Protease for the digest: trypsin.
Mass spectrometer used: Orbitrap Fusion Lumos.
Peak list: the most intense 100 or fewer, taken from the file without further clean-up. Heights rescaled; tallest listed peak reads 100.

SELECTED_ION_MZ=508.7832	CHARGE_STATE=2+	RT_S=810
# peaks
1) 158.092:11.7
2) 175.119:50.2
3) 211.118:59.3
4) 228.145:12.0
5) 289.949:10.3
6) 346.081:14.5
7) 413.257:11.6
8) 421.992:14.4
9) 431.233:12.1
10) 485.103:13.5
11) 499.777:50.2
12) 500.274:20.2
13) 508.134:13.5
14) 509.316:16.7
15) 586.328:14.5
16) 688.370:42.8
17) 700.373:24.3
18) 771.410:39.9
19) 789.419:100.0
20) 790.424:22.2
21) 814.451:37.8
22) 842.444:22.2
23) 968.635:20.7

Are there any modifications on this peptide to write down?
Nope.

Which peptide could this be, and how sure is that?
ARTSGINAAR (99%)

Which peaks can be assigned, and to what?
158.092 → y1-NH3
175.119 → y1
211.118 → b2-NH3
228.145 → b2
431.233 → y4
499.777 → parent-H2O^2
500.274 → parent-H2O^2 13C
586.328 → b6
688.370 → y7
700.373 → b7
771.410 → b8
789.419 → y8
790.424 → y8 13C
814.451 → a9
842.444 → b9

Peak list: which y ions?
y1, y4, y7 and y8.

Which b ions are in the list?
b2, b6, b7, b8 and b9.